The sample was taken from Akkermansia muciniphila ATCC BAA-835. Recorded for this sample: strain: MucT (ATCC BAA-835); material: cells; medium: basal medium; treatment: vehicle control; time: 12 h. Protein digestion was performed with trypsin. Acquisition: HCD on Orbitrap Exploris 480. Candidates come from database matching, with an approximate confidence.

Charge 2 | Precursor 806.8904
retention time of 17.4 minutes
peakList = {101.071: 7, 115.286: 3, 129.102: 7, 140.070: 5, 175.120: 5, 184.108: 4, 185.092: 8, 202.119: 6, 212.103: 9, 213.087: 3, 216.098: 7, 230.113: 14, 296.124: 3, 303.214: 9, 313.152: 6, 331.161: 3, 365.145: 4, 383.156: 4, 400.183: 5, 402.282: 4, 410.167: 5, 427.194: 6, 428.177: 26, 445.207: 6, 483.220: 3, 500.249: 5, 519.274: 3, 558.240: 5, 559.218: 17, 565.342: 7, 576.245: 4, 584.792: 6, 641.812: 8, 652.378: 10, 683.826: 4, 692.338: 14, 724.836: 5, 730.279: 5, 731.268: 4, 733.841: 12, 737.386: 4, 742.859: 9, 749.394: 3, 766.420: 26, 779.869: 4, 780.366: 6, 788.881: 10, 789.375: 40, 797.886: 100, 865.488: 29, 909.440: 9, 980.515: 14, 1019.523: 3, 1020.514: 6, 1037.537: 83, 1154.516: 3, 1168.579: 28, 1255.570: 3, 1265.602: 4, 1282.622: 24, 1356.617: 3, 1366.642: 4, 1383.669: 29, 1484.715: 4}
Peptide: QTTNMGDVNSYVRK
Match probability: 0.99
Alternatives: none
Modifications: none; Molecular formula: C66H109N21O24S; Intensity explained: 82%; Cleavages seen: 13 of 13; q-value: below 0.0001; Protein match: PDZ domain-containing protein (Amuc_2107, B2UPN8); Protein positions: 318-331; Species: Akkermansia muciniphila; Neutral mass: 1611.766 Da; Order not fixed by the main ion series: none
Labelled peaks: a1 at 101.071, y1-H2O at 129.102, a2 at 202.119, b2-H2O at 212.103, b2-NH3 at 213.087, internal TN at 216.098, b2 at 230.113, y2 at 303.214, b3-H2O at 313.152, b3 at 331.161, internal NSY at 365.145, y3 at 402.282, b4-H2O at 427.194, b4-NH3 at 428.177, b4 at 445.207, y9^2+ at 519.274, b5-H2O at 558.240, b5-NH3 at 559.218, y4 at 565.342, b5 at 576.245, y10^2+ at 584.792, y11^2+ at 641.812, y5 at 652.378, y12-NH3^2+ at 683.826, y12^2+ at 692.338, b13-H2O^2+ at 724.836, b7-H2O at 730.279, b7-NH3 at 731.268, b13^2+ at 733.841, y13^2+ at 742.859, y6-NH3 at 749.394, y6 at 766.420, prec-H2O^2+ at 797.886, y7 at 865.488, y8 at 980.515, y9-H2O at 1019.523, y9-NH3 at 1020.514, y9 at 1037.537, y10 at 1168.579, y11-NH3 at 1265.602, y11 at 1282.622, y12-NH3 at 1366.642, y12 at 1383.669, y13 at 1484.715